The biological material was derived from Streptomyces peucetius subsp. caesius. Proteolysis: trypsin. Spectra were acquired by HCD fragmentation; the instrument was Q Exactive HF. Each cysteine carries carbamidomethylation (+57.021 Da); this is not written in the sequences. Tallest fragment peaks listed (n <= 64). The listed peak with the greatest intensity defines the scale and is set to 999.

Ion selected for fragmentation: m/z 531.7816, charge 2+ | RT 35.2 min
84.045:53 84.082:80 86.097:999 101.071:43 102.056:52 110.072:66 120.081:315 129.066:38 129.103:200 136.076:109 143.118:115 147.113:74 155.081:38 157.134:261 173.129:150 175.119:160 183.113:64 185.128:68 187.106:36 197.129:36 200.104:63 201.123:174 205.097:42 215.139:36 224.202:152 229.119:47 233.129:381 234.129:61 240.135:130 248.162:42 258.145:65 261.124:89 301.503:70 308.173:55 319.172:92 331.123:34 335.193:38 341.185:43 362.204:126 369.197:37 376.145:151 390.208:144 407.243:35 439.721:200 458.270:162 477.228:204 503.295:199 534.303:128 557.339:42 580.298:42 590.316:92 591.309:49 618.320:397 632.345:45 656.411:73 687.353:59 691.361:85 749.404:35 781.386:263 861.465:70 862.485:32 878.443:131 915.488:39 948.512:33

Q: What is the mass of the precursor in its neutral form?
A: The calculation (m/z − 1.00728) × 2 returns 1061.549 Da.

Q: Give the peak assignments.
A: 175.119 y1+ | 319.172 y3+ | 390.208 y4+ | 503.295 y5+ | 618.320 y6+ | 781.386 y7+ | 878.443 y8+ | 439.721 y8++ | 185.128 b2+ | 157.134 a2+ | 101.071 AG-CO internal | 129.066 AG internal | 201.123 DI-CO internal | 229.119 DI internal | 233.129 PY-CO internal | 261.124 PY internal | 86.097 L/I immonium | 136.076 Y immonium

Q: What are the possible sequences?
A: LAPYDIAGSR (almost certain, 99%)

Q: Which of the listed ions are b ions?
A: b2.

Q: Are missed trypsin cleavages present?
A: No.

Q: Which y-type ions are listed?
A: y1, y3, y4, y5, y6, y7 and y8.